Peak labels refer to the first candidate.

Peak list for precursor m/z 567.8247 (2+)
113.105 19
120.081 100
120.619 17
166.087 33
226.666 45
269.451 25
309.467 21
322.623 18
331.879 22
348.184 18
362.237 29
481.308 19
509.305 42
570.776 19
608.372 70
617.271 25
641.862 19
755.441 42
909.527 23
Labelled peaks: 120.081 is immonium F, 608.372 is b3, 755.441 is b4, 509.305 is b2, 166.087 is y1, 362.237 is b1, 481.308 is a2
Best hit: (+304.21)-GFVFITF (confident, 98%)
Mods: a TMTpro tag on the N-terminus
Formula: C52[13C]7H84N8[15N]2O12
Error: -8.6 ppm
Neutral mass: 1133.635 Da

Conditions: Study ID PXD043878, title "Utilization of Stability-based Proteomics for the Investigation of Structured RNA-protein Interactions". The sample comes from Homo sapiens. Sample conditions: strain: LNCaP; material: nuclear lysate. Digestion enzyme: trypsin. Acquisition details: instrument Orbitrap Exploris 480, fragmentation HCD.